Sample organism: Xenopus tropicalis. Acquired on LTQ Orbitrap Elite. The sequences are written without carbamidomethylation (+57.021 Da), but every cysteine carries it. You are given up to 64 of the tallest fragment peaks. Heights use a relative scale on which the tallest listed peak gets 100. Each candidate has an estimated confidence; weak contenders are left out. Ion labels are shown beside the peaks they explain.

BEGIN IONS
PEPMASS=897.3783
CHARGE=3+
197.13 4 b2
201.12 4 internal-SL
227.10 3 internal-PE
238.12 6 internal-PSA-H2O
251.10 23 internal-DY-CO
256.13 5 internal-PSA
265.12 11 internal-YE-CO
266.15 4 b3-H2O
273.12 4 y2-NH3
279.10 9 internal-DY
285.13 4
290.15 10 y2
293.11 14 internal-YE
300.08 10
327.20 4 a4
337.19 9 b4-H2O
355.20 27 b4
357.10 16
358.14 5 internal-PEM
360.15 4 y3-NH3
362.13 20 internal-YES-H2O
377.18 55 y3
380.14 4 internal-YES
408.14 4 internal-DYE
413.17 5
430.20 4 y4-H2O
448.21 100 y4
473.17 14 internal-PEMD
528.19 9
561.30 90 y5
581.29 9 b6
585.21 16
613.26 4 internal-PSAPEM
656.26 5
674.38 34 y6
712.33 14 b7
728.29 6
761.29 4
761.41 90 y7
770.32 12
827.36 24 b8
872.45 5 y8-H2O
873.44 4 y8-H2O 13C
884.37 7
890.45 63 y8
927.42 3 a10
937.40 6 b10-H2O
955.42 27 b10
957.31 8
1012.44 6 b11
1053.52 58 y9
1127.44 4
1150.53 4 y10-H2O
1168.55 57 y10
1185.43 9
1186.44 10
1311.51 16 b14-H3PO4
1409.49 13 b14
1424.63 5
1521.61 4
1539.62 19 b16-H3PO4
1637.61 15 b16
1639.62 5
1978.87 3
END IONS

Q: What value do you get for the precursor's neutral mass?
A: Taking the proton mass 1.00728 off the m/z and then multiplying by 3 gives 2689.113 Da.

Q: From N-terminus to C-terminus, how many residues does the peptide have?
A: The peptide is 25 residues long.

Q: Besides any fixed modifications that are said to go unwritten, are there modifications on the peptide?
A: Yes, the following: phosphorylation on S13.

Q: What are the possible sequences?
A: VPSAPEMDGAGDS(ph)DLDYESLLASDR [98%]

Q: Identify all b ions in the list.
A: b2, b4, b6, b7, b8, b10, b11, b14 and b16.

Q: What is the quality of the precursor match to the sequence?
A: Compared with the calculated m/z (897.3774), the error amounts to +1.1 ppm.

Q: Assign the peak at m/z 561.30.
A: m/z 561.30 is assigned as y5, that is, the last 5 residues (LASDR), charge 1+.

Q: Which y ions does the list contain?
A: y2, y3, y4, y5, y6, y7, y8, y9 and y10.